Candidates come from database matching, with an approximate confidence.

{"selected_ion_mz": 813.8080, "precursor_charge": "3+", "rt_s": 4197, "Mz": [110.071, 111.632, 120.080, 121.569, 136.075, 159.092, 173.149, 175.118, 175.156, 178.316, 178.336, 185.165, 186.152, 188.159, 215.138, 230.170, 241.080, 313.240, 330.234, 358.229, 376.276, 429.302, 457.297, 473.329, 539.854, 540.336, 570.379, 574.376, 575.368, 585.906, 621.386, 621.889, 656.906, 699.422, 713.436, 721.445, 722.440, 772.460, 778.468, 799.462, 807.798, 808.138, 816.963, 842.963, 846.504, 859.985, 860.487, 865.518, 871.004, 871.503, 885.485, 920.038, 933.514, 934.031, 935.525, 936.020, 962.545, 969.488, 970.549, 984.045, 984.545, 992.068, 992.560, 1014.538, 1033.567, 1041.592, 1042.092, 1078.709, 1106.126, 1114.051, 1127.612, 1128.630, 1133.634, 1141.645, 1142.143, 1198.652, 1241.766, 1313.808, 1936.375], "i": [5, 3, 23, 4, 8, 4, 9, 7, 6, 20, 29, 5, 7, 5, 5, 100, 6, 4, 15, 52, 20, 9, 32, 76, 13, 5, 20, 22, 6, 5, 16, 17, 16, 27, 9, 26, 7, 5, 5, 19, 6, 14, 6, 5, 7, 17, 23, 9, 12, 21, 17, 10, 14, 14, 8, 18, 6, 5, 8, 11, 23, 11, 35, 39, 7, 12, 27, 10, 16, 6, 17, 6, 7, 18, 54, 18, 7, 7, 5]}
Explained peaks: 376.276 [y_1 +K[+229.1629]] | 473.329 [y_2 +P] | 574.376 [y_3 +T] | 721.445 [y_4 +F] | 1078.709 [y_5 +K[+229.1629]] | 539.854 [y_5 2+] | 1241.766 [y_6 +Y] | 621.386 [y_6 2+] | 656.906 [y_7 2+ +A] | 713.436 [y_8 2+ +I] | 871.004 [y_11 2+ +GEE] | 935.525 [y_12 2+ +E] | 992.068 [y_13 2+ +L] | 1041.592 [y_14 2+ +V] | 358.229 [b_1 +[+229.1629]-Q] | 457.297 [b_2 +V] | 570.379 [b_3 +L] | 699.422 [b_4 +E] | 885.485 [b_6 +GE] | 1014.538 [b_7 +E] | 1127.612 [b_8 +I] | 1198.652 [b_9 +A] | 859.985 [b_11 2+ +YK[+229.1629]] | 933.514 [b_12 2+ +F] | 984.045 [b_13 2+ +T] | 330.234 [a_1] | 429.302 [a_2] | 807.798 [p-H2O 3+] | 808.138 [p-NH3 3+] | 120.080 [imm F] | 136.075 [imm Y] | 230.170 [intact tag] | 621.889 [y_6 2+ isotope] | 860.487 [b_11 2+ isotope] | 871.503 [y_11 2+ isotope] | 984.545 [b_13 2+ isotope] | 1042.092 [y_14 2+ isotope]
Proposed peptides:
  [+229.1629]-QVLEGEEIAYK[+229.1629]FTPK[+229.1629]	0.99
Mods: a TMT 6/10/11-plex tag on the N-terminus, a TMT 6/10/11-plex tag on K11 and a TMT 6/10/11-plex tag on K15; Elemental formula: C105[13C]12H186N21[15N]3O31; Precursor mass error: -0.3 ppm; Explained intensity: 66%; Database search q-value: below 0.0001; Source protein: Lamin-B2 (LMNB2, Q03252); Position in protein: 506-520; Protein's organism: Homo sapiens; Precursor neutral mass: 2438.402 Da; Order not shown by the fragments: G5-E6

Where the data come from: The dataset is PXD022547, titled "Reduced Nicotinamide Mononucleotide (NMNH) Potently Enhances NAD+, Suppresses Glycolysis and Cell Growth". The origin of the sample is Homo sapiens. Experimental condition: material: cultured cells. Protease used: trypsin. Measured on Orbitrap Fusion Lumos (HCD).